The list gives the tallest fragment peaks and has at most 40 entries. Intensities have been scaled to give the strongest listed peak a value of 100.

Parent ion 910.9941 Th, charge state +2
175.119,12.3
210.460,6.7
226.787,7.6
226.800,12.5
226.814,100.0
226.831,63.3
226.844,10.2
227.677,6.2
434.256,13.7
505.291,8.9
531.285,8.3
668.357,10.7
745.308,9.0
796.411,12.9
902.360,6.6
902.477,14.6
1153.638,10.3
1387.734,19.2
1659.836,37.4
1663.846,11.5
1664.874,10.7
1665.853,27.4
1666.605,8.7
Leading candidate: [+304.2071]-EAYQNPGILAAVDR
Confidence: very likely, 90%
Calculated monoisotopic mass: 1819.9753 Da
Mass error: -0.9 ppm
Share of listed intensity explained: 26%
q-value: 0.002
Neutral mass: 1819.974 Da
Annotation: y1+ = 175.119, b1+ = 434.256, b2+ = 505.291, y5+ = 531.285, b3+ = 668.357, b4+ = 796.411, parent-NH3++ = 902.477, y11+ = 1153.638, y13+ = 1387.734

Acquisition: Cleavage enzyme: trypsin. Instrument used: Orbitrap Fusion Lumos.